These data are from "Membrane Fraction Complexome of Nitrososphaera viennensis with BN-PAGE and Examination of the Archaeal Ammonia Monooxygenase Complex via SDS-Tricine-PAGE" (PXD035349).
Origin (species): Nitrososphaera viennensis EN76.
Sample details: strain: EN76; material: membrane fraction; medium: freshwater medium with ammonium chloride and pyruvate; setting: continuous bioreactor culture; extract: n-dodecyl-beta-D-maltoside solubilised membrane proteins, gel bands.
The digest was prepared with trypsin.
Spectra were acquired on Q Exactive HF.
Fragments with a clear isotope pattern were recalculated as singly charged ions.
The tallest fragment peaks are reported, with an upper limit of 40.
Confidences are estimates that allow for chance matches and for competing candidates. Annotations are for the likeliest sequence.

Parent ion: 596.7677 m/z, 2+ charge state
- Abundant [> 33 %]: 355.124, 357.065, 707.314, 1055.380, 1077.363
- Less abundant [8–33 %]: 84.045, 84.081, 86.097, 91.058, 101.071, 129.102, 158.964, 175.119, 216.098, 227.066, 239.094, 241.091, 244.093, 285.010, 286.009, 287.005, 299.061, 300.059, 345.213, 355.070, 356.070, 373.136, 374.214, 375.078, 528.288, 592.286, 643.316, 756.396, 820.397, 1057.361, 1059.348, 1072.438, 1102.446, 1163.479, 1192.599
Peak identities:
Imm-E-H2O	84.045
Imm-L/I	86.097
Imm-Q	101.071
y1	175.119
b2-H2O	227.066
b3-H2O	355.124
b3	373.136
y3	374.214
y5-CH4SO	528.288
y5	592.286
y6-CH4SO	643.316
y6	707.314
y7-CH4SO	756.396
y7	820.397
Suggested sequence: EDQLDAM(ox)QAR, secure, 99%
Modifications: oxidation on M7
Elemental formula: C46H77N15O20S
Calculated monoisotopic mass: 1191.5190 Da
Precursor error: +1.5 ppm
Matched intensity: 32%
Cleavages seen: 5 of 9
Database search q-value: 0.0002
Protein: Signal recognition particle 54 kDa protein (srp54, A0A060HKW9)
Protein positions: 375-384
Measured neutral mass: 1191.521 Da
Order not fixed by the main ion series: E1-Q3, A6-M7, Q8-A9